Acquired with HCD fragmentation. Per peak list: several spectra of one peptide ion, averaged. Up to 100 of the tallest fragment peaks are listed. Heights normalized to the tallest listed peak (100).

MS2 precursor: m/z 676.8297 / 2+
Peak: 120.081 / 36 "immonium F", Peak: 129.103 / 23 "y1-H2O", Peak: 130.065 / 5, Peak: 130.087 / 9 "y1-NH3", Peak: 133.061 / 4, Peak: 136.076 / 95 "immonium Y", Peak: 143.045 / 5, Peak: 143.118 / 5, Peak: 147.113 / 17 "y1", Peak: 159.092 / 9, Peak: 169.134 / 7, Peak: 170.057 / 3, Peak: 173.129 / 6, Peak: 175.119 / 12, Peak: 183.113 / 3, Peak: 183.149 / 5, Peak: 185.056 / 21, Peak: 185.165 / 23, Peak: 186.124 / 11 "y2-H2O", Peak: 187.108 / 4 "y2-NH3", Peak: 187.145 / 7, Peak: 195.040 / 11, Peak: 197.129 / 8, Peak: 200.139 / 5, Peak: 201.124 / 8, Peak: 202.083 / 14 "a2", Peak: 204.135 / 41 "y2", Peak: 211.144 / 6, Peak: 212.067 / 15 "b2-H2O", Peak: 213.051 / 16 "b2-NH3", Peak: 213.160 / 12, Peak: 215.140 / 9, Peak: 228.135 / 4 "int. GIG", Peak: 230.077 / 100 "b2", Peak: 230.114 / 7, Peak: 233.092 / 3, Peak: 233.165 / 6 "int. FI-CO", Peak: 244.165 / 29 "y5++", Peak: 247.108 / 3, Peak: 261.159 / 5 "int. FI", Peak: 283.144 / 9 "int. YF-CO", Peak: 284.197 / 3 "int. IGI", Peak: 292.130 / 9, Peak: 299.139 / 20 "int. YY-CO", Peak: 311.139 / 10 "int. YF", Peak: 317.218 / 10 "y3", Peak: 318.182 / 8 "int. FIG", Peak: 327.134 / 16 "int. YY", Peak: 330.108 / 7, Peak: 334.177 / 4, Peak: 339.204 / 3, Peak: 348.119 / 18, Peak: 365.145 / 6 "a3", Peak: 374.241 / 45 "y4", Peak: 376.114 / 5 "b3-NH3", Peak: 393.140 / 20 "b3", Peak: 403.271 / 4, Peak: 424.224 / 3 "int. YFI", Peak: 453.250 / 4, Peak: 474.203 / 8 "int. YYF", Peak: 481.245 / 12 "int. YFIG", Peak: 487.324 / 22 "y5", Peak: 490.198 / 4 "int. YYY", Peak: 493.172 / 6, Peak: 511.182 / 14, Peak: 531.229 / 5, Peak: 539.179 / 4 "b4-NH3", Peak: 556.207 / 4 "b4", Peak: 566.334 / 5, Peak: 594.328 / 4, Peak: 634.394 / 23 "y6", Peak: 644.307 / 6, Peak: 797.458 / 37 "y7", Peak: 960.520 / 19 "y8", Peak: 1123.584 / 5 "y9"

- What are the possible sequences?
  DNYYYFIGIGK (99%)

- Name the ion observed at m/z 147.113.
  m/z 147.113 represents y1, namely the last residue (K), charge 1+.

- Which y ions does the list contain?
  y1, y2, y3, y4, y5, y6, y7, y8 and y9.

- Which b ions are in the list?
  b2, b3 and b4.

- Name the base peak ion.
  The peak at m/z 230.077 is b2: the first 2 residues (DN), charge 1+.